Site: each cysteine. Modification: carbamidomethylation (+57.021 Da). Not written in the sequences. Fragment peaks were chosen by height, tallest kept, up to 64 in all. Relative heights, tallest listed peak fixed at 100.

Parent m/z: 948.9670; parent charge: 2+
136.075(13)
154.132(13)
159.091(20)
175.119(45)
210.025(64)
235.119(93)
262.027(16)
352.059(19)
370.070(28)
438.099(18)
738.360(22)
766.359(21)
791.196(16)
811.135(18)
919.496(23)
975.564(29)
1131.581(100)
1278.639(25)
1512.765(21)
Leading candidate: GPETPHFPDGTPFTQIR (confidence 90%)
Modified residues: none | Theoretical neutral mass: 1895.9166 Da | Cleavages seen: 5 of 16 | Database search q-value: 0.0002 | Source protein: Uncharacterized protein (LtaPh_3205800, A0A640KQT1) | Species: Leishmania tarentolae | Neutral mass: 1895.919 Da
Annotated peaks: {"175.119": "y1", "738.360": "a7", "766.359": "b7", "919.496": "y8", "1131.581": "y10", "1278.639": "y11", "1512.765": "y13"}

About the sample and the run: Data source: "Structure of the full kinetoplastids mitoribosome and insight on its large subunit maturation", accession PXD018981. Organisms in this study: Leishmania tarentolae and Trypanosoma cruzi cruzi. Enzyme used for proteolysis: trypsin. Run on Q Exactive.